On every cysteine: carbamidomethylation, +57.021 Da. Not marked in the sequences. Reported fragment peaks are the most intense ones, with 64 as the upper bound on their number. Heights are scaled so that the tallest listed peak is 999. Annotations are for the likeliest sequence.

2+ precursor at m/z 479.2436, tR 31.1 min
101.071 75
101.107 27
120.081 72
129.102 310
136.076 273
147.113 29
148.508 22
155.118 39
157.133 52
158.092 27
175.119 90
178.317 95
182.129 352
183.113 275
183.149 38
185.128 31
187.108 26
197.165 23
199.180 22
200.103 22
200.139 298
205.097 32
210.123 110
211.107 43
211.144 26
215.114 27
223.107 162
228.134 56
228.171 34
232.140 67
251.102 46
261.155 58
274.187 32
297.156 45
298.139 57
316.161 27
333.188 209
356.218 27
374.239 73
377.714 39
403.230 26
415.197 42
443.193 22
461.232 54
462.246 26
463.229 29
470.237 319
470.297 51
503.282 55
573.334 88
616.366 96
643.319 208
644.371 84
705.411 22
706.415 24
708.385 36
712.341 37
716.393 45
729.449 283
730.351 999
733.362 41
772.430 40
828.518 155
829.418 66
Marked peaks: 175.119 (y1), 232.140 (y2), 333.188 (y3), 643.319 (y5), 730.351 (y6), 829.418 (y7), 228.134 (b2), 158.092 (y1-NH3), 215.114 (y2-NH3), 316.161 (y3-NH3), 462.246 (y4-H2O), 463.229 (y4-NH3), 712.341 (y6-H2O), 210.123 (b2-H2O), 211.107 (b2-NH3), 297.156 (b3-H2O), 298.139 (b3-NH3), 101.071 (a1), 200.139 (a2), 470.237 (precursor-H2O^2), 187.108 (internal VS), 223.107 (internal SY-CO), 251.102 (internal SY), 120.081 (imm. F), 136.076 (imm. Y)
Top candidate: QVSYFTGR
How sure: 0.99
Modified residues: none; Chemical formula: C43H64N12O13; Mass error: +1.1 ppm; Residues the ladder does not order: Y4-F5

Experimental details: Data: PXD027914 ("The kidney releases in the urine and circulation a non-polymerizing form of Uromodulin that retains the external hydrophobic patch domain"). Conditions of this sample: organism: Homo sapiens; method: Orbitrap Fusion Lumos, trypsin digest, EThcD. The proteins had been digested by trypsin. The method of fragmentation was HCD.